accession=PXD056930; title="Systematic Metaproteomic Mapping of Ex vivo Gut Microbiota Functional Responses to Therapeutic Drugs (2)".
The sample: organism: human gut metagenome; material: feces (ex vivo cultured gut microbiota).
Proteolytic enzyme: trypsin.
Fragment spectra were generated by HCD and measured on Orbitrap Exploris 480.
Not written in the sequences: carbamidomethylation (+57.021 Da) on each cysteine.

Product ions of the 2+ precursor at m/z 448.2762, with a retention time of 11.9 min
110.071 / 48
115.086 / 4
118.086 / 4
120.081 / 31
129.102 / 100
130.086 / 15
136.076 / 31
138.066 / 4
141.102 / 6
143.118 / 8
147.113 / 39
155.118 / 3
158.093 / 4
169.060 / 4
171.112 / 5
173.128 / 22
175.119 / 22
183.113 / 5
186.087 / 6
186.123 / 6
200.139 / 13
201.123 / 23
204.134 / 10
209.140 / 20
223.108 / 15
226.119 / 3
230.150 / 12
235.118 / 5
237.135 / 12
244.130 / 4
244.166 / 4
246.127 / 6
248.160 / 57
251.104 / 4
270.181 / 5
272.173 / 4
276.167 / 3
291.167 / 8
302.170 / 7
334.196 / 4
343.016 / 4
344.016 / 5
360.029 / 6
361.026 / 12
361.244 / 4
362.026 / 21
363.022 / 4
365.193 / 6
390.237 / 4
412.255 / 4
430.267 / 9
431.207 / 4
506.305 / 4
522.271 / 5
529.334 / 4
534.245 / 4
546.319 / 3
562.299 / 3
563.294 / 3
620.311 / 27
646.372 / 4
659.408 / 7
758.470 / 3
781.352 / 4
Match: HVIGVVSGK
Probability correct: 90%
Alternatives: none
PTMs: none
Backbone bonds with an ion: 7 of 8
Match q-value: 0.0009
Precursor neutral mass: 894.538 Da
Assigned peaks: 110.071 [imm. H], 129.102 [y1-H2O], 130.086 [y1-NH3], 147.113 [y1], 186.123 [y2-H2O], 204.134 [y2], 209.140 [a2], 226.119 [internal VSG-H2O], 237.135 [b2], 244.130 [internal VSG], 270.181 [internal VIG], 291.167 [y3], 390.237 [y4], 506.305 [b5], 546.319 [y6], 659.408 [y7], 758.470 [y8]